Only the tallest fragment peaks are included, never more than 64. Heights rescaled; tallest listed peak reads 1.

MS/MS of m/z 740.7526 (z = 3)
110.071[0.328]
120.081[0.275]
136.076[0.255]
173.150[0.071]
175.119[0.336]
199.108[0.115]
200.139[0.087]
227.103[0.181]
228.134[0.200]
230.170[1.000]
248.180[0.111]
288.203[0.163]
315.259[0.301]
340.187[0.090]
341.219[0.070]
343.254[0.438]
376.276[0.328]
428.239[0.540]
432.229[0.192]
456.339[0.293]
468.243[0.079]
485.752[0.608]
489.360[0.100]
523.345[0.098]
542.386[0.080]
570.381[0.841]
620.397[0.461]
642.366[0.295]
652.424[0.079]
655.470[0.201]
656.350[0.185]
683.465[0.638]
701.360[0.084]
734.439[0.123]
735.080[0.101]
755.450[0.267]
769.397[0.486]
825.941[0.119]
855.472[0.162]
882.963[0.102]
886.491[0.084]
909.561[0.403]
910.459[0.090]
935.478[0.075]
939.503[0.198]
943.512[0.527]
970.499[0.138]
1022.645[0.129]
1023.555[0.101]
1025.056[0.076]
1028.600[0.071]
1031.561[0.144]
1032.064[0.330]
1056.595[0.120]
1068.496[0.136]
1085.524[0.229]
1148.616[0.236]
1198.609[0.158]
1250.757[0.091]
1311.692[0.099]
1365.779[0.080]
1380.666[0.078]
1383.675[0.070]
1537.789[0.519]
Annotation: y1 +R (175.12); y4 +C(cam)K(tmt)Y (855.47); y4++ (428.24); y5 +D (970.50); y5++ (485.75); y6 +D (1085.52); y7 +I (1198.61); y8 +L (1311.69); y8++ (656.35); y10 +PE (1537.79); y10++ (769.40); y11++ +L (825.94); y12++ +N (882.96); y13++ +L (939.50); b1 +(tmt)-I (343.25); b2 +L (456.34); b3 +N (570.38); b4 +L (683.47); b6 +PE (909.56); b7 +L (1022.65); b9 +ID (1250.76); b10 +D (1365.78); y6-NH3 (1068.50); a1 (315.26); a3 (542.39); a4 (655.47); precursor-NH3+++ (735.08); internal PE-CO (199.11); internal LN-CO (200.14); internal PE (227.10); internal LN (228.13); internal LPE (340.19); internal LNL (341.22); Imm-Y (136.08); tag ion (230.17)
Ranking:
1) (tmt)-ILNLPELIDDC(cam)K(tmt)YR (very strong)
Monoisotopic mass: 2219.2390 Da; Error: -1.3 ppm; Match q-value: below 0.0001; Protein's organism: Mus musculus; Measured neutral mass: 2219.236 Da; Order taken from the database: P5-E6, C11-Y13

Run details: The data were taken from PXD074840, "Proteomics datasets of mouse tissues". Taxonomy: Mus musculus. Experimental condition: strain: C57BL/6N; sex: male and female mixed in TMT set. The proteins had been digested by trypsin. How were the spectra acquired? On Orbitrap Exploris 240, using HCD.